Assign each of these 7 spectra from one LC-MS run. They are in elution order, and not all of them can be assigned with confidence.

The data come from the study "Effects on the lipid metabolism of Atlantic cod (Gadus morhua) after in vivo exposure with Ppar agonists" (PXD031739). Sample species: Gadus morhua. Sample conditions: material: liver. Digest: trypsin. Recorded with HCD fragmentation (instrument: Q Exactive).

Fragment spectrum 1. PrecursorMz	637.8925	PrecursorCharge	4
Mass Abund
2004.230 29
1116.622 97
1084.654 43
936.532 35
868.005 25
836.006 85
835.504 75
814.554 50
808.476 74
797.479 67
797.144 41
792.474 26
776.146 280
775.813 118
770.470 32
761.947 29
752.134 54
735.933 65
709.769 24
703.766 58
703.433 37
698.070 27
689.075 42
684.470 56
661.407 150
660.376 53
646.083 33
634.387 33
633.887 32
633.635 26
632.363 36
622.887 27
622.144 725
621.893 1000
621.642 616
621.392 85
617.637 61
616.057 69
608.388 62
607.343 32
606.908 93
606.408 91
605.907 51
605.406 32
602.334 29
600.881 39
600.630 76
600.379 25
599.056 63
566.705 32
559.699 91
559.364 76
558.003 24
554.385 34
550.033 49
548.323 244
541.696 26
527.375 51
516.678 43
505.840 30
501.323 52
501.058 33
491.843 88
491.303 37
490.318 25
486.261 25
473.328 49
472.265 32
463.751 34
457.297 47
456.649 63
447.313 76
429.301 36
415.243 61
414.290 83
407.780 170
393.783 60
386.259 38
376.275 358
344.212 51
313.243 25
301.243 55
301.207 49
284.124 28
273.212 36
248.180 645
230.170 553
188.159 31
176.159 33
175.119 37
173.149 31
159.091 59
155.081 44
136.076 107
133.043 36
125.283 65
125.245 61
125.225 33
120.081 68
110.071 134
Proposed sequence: [TMT6plex]-NLK[TMT6plex]PVK[TMT6plex]PM[Oxidation]QFLGDK[TMT6plex] as its M+1 isotope (confidence 98%)
Chemical formula: C106[13C]16H203N23[15N]4O28S | Intensity explained: 48%
Peaks accounted for:
120.081	imm(F)
230.170	whole tag
344.212	b(1)
376.275	y(1)
407.780	b(3)^2+
429.301	a(2)
456.649	b(6)^3+
457.297	b(2)
491.303	y(2)
505.840	b(5)^2+
548.323	y(3)
621.642	p-CH4SO^4+
621.893	p-CH4SO^4+ iso1
622.144	p-CH4SO^4+ iso2
661.407	y(4)
684.470	b(6)^2+
808.476	y(5)
814.554	b(3)
936.532	y(6)
1116.622	y(8)-CH4SO

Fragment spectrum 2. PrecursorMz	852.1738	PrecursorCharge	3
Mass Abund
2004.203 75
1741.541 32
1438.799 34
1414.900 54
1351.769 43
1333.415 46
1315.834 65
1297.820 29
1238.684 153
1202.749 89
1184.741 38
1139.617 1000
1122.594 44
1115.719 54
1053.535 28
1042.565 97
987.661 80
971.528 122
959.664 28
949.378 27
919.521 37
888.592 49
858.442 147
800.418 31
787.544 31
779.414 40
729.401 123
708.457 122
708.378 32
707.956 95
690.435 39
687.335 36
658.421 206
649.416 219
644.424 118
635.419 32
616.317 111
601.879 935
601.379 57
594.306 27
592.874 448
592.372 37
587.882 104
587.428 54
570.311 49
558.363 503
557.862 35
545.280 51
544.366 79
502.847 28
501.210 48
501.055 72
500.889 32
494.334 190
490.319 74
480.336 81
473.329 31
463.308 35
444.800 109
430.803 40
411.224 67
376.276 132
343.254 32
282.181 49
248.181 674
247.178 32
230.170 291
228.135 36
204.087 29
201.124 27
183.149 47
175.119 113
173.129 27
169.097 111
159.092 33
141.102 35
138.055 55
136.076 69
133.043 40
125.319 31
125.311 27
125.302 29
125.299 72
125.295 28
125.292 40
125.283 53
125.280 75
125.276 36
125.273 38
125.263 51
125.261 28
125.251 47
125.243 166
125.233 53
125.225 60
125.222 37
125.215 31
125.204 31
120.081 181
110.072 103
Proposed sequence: [TMT6plex]-K[TMT6plex]ISTVQSIVPALEIANQQR as its M+1 isotope (confidence 99%)
Chemical formula: C107[13C]8H199N29[15N]2O33 | Intensity explained: 62%
Peaks accounted for:
141.102	PA-CO internal
169.097	PA internal
173.129	IS-CO internal
175.119	y(1)
201.124	IS internal
228.135	VQ internal
230.170	whole tag
282.181	PAL internal
411.224	PALE internal
444.800	b(4)^2+
494.334	b(5)^2+
545.280	y(4)
558.363	b(6)^2+
570.311	y(10)^2+
587.428	b(1)
592.874	b(7)-H2O^2+
601.879	b(7)^2+
616.317	y(5)
649.416	b(8)-H2O^2+
658.421	b(8)^2+
707.956	b(9)^2+
708.457	b(9)^2+ iso1
729.401	y(6)
787.544	b(3)
858.442	y(7)
888.592	b(4)
959.664	a(5)
971.528	y(8)
987.661	b(5)
1042.565	y(9)
1115.719	b(6)
1122.594	y(10)-NH3
1139.617	y(10)
1184.741	b(7)-H2O
1202.749	b(7)
1238.684	y(11)
1297.820	b(8)-H2O
1315.834	b(8)
1351.769	y(12)
1414.900	b(9)
1438.799	y(13)

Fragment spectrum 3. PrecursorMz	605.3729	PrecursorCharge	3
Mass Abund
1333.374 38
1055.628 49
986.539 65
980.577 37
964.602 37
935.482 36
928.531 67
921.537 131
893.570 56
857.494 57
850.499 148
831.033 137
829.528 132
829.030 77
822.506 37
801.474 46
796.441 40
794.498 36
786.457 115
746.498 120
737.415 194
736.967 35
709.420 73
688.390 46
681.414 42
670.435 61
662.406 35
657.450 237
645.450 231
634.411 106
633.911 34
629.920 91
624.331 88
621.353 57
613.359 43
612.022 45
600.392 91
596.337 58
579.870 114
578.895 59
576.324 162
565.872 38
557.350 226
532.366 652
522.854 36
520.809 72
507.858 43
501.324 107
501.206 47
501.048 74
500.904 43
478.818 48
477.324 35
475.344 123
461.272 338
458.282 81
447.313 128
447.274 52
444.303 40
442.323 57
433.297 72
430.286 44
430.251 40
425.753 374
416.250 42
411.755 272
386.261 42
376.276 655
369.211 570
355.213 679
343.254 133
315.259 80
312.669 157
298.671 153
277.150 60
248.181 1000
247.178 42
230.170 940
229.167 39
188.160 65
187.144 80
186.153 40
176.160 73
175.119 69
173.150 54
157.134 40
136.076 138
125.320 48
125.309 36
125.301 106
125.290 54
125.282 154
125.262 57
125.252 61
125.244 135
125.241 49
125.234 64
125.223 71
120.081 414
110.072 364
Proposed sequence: [TMT6plex]-EH[Carbamidomethyl]ALLAFTLGVK[TMT6plex] (confidence 35%); alternatively another sequence or form (confidence 65%)
Peaks accounted for:
110.072	imm(H)
120.081	imm(F)
230.170	whole tag
277.150	b(2)^2+
312.669	b(3)^2+
369.211	b(4)^2+
376.276	y(1)
425.753	b(5)^2+
461.272	b(6)^2+
475.344	y(2)
532.366	y(3)
576.324	b(8)-H2O^2+
596.337	a(3)
624.331	b(3)
645.450	y(4)
709.420	a(4)
737.415	b(4)
746.498	y(5)
822.506	a(5)
850.499	b(5)
893.570	y(6)
921.537	b(6)
964.602	y(7)

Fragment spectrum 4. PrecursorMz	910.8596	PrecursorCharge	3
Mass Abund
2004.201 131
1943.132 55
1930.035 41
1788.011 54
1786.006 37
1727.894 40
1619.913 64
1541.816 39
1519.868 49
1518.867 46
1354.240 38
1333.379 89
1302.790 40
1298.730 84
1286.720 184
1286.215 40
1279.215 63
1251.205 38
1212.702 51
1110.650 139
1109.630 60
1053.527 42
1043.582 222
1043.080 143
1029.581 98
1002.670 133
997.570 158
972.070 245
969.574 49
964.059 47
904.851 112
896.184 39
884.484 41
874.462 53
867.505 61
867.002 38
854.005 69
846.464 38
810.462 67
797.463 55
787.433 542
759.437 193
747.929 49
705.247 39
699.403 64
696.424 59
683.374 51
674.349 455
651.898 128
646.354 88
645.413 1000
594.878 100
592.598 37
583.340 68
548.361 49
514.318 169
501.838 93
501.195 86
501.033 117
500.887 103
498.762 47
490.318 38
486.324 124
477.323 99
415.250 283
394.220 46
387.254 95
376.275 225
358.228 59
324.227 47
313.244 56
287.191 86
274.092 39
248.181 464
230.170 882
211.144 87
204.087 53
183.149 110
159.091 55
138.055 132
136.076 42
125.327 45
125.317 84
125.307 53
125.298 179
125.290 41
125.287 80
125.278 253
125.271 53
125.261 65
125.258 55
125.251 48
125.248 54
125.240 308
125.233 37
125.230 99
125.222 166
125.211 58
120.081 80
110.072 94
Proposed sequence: [TMT6plex]-GQVC[Carbamidomethyl]LPIITSENWK[TMT6plex]PATK[TMT6plex] as its M+1 isotope (confidence 99%)
Chemical formula: C115[13C]12H208N27[15N]3O33S | Intensity explained: 59%
Peaks accounted for:
159.091	imm(W)
183.149	LP-CO internal
211.144	LP internal
230.170	whole tag
287.191	b(1)
324.227	LPI internal
376.275	y(1)
387.254	a(2)
415.250	b(2)
477.323	y(2)
486.324	a(3)
501.838	y(5)^2+
514.318	b(3)
548.361	y(3)
594.878	y(6)^2+
645.413	y(4)
646.354	a(4)
651.898	y(7)^2+
674.349	b(4)
759.437	a(5)
787.433	b(5)
810.462	y(10)^2+
867.002	y(11)^2+
867.505	y(11)^2+ iso1
884.484	b(6)
904.851	p-NH3^3+
969.574	a(7)
972.070	y(13)^2+
997.570	b(7)
1002.670	y(5)
1043.080	b(14)^2+
1043.582	b(14)^2+ iso1
1110.650	b(8)
1298.730	b(10)
1302.790	y(7)
1518.867	y(9)
1519.868	y(9) iso1
1541.816	b(12)
1619.913	y(10)
1727.894	b(13)
1943.132	y(13)

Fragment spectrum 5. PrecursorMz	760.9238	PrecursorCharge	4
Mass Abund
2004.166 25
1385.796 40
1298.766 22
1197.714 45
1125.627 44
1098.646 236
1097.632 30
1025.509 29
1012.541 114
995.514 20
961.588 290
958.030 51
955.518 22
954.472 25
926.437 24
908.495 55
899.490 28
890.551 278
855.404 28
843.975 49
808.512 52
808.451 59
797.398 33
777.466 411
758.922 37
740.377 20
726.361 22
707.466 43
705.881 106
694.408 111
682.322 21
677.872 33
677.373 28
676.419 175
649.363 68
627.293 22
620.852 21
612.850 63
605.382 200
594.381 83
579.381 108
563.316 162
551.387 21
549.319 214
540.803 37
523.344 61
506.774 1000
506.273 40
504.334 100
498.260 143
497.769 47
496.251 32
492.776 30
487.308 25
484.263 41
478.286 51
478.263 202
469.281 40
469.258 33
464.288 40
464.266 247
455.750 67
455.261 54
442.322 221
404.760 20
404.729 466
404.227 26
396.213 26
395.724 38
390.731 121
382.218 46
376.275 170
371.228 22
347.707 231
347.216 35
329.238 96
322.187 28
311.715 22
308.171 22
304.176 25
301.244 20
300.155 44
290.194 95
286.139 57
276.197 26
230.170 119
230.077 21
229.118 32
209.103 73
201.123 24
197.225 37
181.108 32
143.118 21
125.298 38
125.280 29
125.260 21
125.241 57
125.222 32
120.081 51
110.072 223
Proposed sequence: [TMT6plex]-VIHDNFGIVEGLMSTVHAITATQK[TMT6plex] as its M+1 isotope (confidence 99%)
Chemical formula: C130[13C]8H225N33[15N]2O39S | Intensity explained: 76%
Peaks accounted for:
110.072	imm(H)
120.081	imm(F)
181.108	HA-CO internal
201.123	TV internal
209.103	HA internal
229.118	VE internal
230.077	DN internal
230.170	whole tag
286.139	VEG internal
290.194	b(3)^2+
300.155	EGL internal
301.244	a(1)
308.171	VHA internal
322.187	HAI internal
329.238	b(1)
347.707	b(4)^2+
376.275	y(1)
395.724	b(5)-H2O^2+
396.213	b(5)-NH3^2+
404.729	b(5)^2+
442.322	b(2)
469.258	b(6)-H2O^2+
478.263	b(6)^2+
487.308	y(2)-NH3
497.769	b(7)-H2O^2+
498.260	b(7)-NH3^2+
504.334	y(2)
506.774	b(7)^2+
551.387	a(3)
563.316	b(8)^2+
579.381	b(3)
605.382	y(3)
612.850	b(9)^2+
676.419	y(4)
677.373	b(10)^2+
677.872	b(10)^2+ iso1
694.408	b(4)
705.881	b(11)^2+
758.922	y(12)^2+
777.466	y(5)
808.451	b(5)
843.975	y(14)^2+
890.551	y(6)
899.490	y(15)-H2O^2+
908.495	y(15)^2+
955.518	b(6)
958.030	y(16)^2+
961.588	y(7)
995.514	b(7)-NH3
1012.541	b(7)
1097.632	a(8)
1098.646	y(8)
1125.627	b(8)
1197.714	y(9)
1298.766	y(10)
1385.796	y(11)

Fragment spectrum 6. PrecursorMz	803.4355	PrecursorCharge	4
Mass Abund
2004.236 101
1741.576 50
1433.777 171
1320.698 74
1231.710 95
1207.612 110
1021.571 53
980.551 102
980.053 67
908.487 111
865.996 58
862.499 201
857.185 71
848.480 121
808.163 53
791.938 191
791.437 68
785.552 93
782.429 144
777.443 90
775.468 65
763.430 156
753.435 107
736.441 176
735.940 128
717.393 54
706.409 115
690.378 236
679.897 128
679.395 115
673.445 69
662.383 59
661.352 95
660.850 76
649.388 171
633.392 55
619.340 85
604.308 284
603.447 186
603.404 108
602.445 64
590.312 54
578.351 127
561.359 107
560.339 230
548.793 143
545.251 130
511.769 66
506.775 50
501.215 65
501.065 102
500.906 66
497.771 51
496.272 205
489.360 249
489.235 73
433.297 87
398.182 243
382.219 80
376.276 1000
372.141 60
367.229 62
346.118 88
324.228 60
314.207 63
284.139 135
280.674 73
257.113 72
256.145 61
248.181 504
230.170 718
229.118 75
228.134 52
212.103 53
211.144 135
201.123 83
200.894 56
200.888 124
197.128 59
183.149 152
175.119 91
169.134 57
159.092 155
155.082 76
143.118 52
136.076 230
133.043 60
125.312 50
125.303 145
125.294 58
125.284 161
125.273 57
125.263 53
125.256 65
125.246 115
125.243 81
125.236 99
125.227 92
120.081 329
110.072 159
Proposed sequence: [TMT6plex]-HEPIGVC[Carbamidomethyl]GQIIPWNFPLLMQAW[Oxidation]K[TMT6plex] as its M+2 isotope (confidence 98%)
Chemical formula: C145[13C]8H232N34[15N]2O35S2 | Intensity explained: 44%
Peaks accounted for:
110.072	imm(H)
120.081	imm(F)
133.043	imm(C(cam))
159.092	imm(W)
230.170	whole tag
324.228	IIP internal
346.118	C[Carbamidomethyl]GQ internal
367.229	b(1)
376.276	y(1)
382.219	b(5)^2+
398.182	PWN internal
496.272	b(2)
511.769	b(7)^2+
545.251	PWNF internal
560.339	y(2)-H2O
578.351	y(2)
604.308	b(9)^2+
649.388	y(3)
660.850	b(10)^2+
661.352	b(10)^2+ iso1
706.409	b(4)
717.393	b(11)^2+
763.430	b(5)
777.443	y(4)
862.499	b(6)
908.487	y(5)
1021.571	y(6)
1207.612	b(9)
1231.710	y(8)
1320.698	b(10)
1433.777	b(11)

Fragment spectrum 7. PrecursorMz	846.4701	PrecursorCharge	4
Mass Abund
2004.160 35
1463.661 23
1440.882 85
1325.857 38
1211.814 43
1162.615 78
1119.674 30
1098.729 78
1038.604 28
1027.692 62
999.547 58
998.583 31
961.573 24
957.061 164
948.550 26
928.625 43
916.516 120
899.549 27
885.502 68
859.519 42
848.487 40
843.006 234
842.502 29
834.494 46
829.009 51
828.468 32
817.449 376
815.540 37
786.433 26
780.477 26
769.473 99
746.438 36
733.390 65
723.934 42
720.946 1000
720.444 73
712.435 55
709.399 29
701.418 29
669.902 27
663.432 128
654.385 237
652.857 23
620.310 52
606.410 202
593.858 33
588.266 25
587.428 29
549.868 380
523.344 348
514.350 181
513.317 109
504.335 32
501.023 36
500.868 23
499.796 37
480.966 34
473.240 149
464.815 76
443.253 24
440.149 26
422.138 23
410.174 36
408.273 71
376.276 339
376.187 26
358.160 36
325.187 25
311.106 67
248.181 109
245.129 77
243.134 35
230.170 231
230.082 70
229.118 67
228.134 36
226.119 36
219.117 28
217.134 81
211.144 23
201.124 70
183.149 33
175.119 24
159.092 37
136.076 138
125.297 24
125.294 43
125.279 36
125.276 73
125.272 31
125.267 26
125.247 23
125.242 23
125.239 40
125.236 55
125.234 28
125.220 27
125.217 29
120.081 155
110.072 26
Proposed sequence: [TMT6plex]-K[TMT6plex]VEIVAINDPFIDLEYM[Oxidation]VYMFK[TMT6plex] as its M+2 isotope (confidence 99%)
Chemical formula: C151[13C]12H253N28[15N]3O41S2 | Intensity explained: 74%
Peaks accounted for:
120.081	imm(F)
136.076	imm(Y)
201.124	VE-CO internal
217.134	PF-CO internal
228.134	IN internal
229.118	VE internal
230.170	whole tag
243.134	EI internal
245.129	PF internal
311.106	YM[Oxidation] internal
358.160	DLE internal
376.187	FID internal
376.276	y(1)
408.273	b(3)^2+
410.174	YM[Oxidation]V internal
422.138	EYM[Oxidation]-H2O internal
440.149	EYM[Oxidation] internal
464.815	b(4)^2+
473.240	DPFI internal
514.350	b(5)^2+
523.344	y(2)
549.868	b(6)^2+
587.428	b(1)
606.410	b(7)^2+
654.385	y(3)
663.432	b(8)^2+
712.435	b(9)-NH3^2+
720.946	b(9)^2+
769.473	b(10)^2+
815.540	b(3)
817.449	y(4)
834.494	b(11)-NH3^2+
843.006	b(11)^2+
899.549	b(12)^2+
916.516	y(5)
928.625	b(4)
948.550	b(13)-NH3^2+
957.061	b(13)^2+
999.547	y(6)-CH4SO
1027.692	b(5)
1098.729	b(6)
1162.615	y(7)-CH4SO
1211.814	b(7)
1325.857	b(8)
1440.882	b(9)